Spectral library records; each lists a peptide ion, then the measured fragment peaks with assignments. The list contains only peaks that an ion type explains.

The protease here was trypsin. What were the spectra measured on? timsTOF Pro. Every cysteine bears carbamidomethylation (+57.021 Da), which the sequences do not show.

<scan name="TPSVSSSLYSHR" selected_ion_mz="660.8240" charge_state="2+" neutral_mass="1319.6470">
<x>286.136 367.194 561.773 562.267 610.310 651.815 652.321 675.339 762.385 849.415 918.437 936.441 1035.493 1122.542</x>
<h>21 19 17 21 10 12 43 12 46 26 12 100 17 39</h>
<annotation>"b3" "b4-H2O" "y10^2" "y4" "y11^2" "prec-H2O^2" "prec-NH3^2" "y5" "y6" "y7" "y8-H2O" "y8" "y9" "y10"</annotation>
</scan>
Reliability: confident, 99%

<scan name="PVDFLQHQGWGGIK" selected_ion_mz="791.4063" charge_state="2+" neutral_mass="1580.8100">
<x>294.142 312.151 317.210 374.234 572.310 617.325 672.362 684.832 693.351 700.362 728.365 742.877 745.399 782.401 782.888 837.437 882.448 965.478</x>
<h>16 16 20 92 16 74 14 16 66 40 17 21 15 20 17 16 100 33</h>
<annotation>"b3-H2O" "b3" "y3" "y4" "b5" "y6" "a6" "y12-NH3^2" "y12^2" "b6" "y7-NH3" "y13^2" "y7" "prec-H2O^2" "prec-NH3^2" "b7" "y8" "b8"</annotation>
</scan>
Reliability: confident, 99%

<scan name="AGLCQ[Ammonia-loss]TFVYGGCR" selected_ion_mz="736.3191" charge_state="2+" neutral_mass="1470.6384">
<x>384.161 402.178 449.196 612.248 615.746 711.317 727.814 761.323 841.361 842.375 858.383 860.374 941.418 959.439 1052.448 1070.457 1230.488</x>
<h>19 13 11 100 14 43 16 16 12 10 59 15 17 13 9 22 28</h>
<annotation>"b4-H2O" "b4" "y4" "y5" "y10^2" "y6" "prec-NH3^2" "b7" "y7-NH3" "b8-H2O" "y7" "b8" "y8-H2O" "y8" "y9-H2O" "y9" "y10"</annotation>
</scan>
Reliability: probable, 90%